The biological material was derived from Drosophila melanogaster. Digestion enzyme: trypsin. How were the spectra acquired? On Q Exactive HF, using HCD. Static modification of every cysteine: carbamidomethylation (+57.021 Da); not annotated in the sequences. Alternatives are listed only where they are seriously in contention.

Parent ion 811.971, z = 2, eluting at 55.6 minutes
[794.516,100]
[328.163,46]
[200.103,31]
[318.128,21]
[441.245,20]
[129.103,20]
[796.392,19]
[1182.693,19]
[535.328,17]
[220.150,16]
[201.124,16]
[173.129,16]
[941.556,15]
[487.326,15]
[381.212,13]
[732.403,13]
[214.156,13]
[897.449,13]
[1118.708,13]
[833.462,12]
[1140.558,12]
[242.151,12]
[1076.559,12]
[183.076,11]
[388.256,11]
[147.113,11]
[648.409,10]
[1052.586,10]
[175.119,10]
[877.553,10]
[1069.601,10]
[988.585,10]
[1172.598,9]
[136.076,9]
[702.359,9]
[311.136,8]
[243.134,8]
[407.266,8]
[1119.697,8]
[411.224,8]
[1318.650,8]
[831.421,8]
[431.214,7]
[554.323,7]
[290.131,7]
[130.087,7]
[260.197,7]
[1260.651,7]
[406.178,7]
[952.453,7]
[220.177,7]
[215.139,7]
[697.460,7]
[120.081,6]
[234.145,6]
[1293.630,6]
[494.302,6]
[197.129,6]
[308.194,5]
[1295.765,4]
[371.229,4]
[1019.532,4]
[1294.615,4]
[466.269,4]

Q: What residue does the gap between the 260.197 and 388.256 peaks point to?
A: Spacing 128.059 -> glutamine (Q), residue mass 128.059.

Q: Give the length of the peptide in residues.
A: 14 residues in total.

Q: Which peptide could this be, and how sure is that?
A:
#1 AQQILQM(ox)PPIVQIK (confidence 0.99)

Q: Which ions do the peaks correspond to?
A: 129.10 is y1-H2O, 130.09 is y1-NH3, 147.11 is y1, 183.08 is b2-NH3, 200.10 is b2, 214.16 is internal QI-CO, 242.15 is internal QI, 260.20 is y2, 311.14 is b3-NH3, 328.16 is b3, 371.23 is y3-NH3, 388.26 is y3, 407.27 is internal PPIV, 441.25 is b4, 487.33 is y4, 535.33 is internal PPIVQ, 648.41 is internal PPIVQI, 697.46 is y6, 794.52 is y7, 877.55 is y8-CH4SO, 941.56 is y8, 1052.59 is y9-NH3, 1069.60 is y9, 1182.69 is y10, 1295.77 is y11